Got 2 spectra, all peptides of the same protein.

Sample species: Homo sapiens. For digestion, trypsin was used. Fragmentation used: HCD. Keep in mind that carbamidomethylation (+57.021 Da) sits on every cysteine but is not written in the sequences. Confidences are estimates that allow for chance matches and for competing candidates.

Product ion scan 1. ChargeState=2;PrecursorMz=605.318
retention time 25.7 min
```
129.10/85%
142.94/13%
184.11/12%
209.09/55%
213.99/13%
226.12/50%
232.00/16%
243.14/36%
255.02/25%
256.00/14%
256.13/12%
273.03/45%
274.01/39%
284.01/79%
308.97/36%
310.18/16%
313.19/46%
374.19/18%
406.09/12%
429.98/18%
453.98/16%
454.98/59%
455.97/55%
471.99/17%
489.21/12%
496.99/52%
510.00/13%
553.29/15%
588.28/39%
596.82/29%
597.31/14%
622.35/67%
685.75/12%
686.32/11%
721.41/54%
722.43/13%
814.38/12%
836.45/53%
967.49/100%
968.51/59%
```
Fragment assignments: 310.18 [y2+ +YK] | 622.35 [y5+ +PSK] | 721.41 [y6+ +V] | 836.45 [y7+ +D] | 967.49 [y8+ +M] | 243.14 [b2+ +NK] | 374.19 [b3+ +M] | 489.21 [b4+ +D] | 588.28 [b5+ +V] | 129.10 [y1-H2O+] | 226.12 [b2-NH3+] | 313.19 [internal PSK]
Call: NKMDVPSKYK - 0.99

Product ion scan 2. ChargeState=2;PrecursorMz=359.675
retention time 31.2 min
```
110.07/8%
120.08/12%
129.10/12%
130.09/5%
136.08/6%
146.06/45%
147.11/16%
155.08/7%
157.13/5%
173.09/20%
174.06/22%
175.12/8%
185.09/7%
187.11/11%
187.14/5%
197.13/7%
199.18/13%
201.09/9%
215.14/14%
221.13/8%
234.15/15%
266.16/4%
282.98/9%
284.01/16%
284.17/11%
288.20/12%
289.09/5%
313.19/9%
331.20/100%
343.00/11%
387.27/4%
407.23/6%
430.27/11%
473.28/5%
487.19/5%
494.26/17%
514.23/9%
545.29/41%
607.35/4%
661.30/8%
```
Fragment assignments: 147.11 [y1+ +K] | 234.15 [y2+ +S] | 331.20 [y3+ +P] | 430.27 [y4+ +V] | 545.29 [y5+ +D] | 174.06 [b1+ +[Acetyl]-M] | 289.09 [b2+ +D] | 129.10 [y1-H2O+] | 130.09 [y1-NH3+] | 313.19 [y3-H2O+] | 146.06 [a1+] | 185.09 [internal PS] | 197.13 [internal VP]
Call: [Acetyl]-MDVPSK - 0.99

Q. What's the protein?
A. Polycomb group RING finger protein 2 (PCGF2, P35227).

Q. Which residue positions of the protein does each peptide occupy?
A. NKMDVPSKYK (183-192), MDVPSK (185-190).

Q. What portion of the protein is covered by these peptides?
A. A total of 10 of 344 residues (3%).